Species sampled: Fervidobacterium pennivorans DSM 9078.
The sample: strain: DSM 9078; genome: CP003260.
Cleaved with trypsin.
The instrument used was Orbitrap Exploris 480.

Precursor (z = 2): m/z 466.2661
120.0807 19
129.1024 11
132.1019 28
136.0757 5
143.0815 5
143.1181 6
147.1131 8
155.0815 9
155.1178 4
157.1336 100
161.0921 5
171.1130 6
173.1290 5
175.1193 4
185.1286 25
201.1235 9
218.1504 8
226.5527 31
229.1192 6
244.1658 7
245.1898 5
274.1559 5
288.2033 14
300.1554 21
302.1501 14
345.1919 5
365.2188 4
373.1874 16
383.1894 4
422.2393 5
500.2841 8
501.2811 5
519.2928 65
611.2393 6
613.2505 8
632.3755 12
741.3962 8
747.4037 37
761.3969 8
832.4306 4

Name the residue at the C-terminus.
Lysine, written K.

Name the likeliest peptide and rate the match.
1) AIDLPGFAK, near certain

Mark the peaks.
* 120.0807 = immonium F
* 129.1024 = y1-H2O
* 147.1131 = y1
* 155.0815 = internal PG
* 157.1336 = a2
* 185.1286 = b2
* 201.1235 = y2-NH3
* 218.1504 = y2
* 229.1192 = internal ID
* 300.1554 = b3
* 302.1501 = internal PGF
* 365.2188 = y3
* 373.1874 = internal PGFA
* 422.2393 = y4
* 519.2928 = y5
* 632.3755 = y6
* 747.4037 = y7

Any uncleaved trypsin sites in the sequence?
No missed cleavages.

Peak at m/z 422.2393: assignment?
mz=422.2393; ion=y4; description=the last 4 residues (GFAK), charge 1+